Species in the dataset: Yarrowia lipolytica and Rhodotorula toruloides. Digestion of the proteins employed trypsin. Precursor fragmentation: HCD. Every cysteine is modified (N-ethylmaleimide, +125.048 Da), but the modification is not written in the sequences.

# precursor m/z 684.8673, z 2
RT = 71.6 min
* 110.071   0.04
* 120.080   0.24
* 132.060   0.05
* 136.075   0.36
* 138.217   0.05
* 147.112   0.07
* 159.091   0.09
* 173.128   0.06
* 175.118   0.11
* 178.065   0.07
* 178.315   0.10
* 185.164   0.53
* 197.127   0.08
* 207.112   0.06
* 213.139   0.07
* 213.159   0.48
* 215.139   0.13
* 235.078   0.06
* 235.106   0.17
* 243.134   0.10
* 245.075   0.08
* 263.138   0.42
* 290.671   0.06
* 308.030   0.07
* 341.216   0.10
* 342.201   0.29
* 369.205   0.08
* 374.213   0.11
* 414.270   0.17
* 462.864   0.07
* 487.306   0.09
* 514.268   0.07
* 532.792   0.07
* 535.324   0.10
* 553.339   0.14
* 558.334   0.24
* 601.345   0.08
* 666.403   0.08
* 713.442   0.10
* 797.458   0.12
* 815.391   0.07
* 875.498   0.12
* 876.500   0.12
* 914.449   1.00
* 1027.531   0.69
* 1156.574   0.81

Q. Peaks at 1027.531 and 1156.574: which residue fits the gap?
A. They sit 129.043 apart, and that matches glutamate (E) (residue mass 129.043).

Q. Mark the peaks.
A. 175.118 = y1, 185.164 = a2, 213.159 = b2, 215.139 = int(LE-CO), 243.134 = int(LE), 342.201 = b3, 374.213 = y3, 514.268 = y8 2+, 558.334 = y5, 914.449 = y7, 1027.531 = y8, 1156.574 = y9

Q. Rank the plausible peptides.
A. VLEICQAIQAR
ID confidence: 0.99

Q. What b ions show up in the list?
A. b2 and b3.